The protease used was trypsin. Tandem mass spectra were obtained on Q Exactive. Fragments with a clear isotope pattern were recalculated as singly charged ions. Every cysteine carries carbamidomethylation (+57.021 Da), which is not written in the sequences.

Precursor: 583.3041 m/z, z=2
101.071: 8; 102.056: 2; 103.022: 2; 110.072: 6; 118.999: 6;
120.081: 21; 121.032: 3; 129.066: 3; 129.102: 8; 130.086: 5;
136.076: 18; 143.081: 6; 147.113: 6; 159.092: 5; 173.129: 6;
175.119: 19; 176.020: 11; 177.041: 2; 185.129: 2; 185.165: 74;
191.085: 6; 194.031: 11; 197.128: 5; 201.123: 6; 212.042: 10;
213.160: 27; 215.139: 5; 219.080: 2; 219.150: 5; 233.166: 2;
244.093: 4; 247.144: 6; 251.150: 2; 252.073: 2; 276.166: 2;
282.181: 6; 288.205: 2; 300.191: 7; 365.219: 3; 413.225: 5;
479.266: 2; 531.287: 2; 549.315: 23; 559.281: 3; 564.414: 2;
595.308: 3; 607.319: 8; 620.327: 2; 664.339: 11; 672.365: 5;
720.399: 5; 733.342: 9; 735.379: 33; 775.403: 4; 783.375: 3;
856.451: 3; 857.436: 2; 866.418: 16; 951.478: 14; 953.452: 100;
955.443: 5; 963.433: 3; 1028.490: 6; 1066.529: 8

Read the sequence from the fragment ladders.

Precursor neutral mass is 1164.594 Da (m/z 583.3041, charge state 2+).

y series, read from the C-terminus, starting from water plus a proton (19.018):
y1 175.119: +156.101 = R
y2 288.205: +113.086 = L/I
y4 549.315: +261.110 = maybe F + N; order not shown
y5 664.339: +115.024 = D
y6 735.379: +71.040 = A
y7 866.418: +131.039 = M
y8 953.452: +87.034 = S
y9 1066.529: +113.077 = L/I
Gap from the last y ion to MH+: 99.07 = V

b series, read from the N-terminus, starting from a proton (1.007):
b2 213.160: +212.153 = maybe L/I + V; order not shown
b3 300.191: +87.031 = S

Combined: VLSMAD[gap 261.110]LR. These steps give only the mass of each gap. L is written for L/I.

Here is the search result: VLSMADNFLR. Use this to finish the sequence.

NF weighs 261.111, for the gap of 261.110.
Its calculated mass is 1164.596 Da, and the precursor gives 1164.594.

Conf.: confident, 99%
Fragment annotation:
ion	m/z
Imm-F	120.081
internal LS-28	173.129
y1	175.119
a2	185.165
internal SM-28	191.085
internal LS	201.123
b2	213.160
internal SM	219.080
b3-18	282.181
y2	288.205
b3	300.191
b4-18	413.225
y4	549.315
y5	664.339
y6	735.379
y7	866.418
y8	953.452
y9	1066.529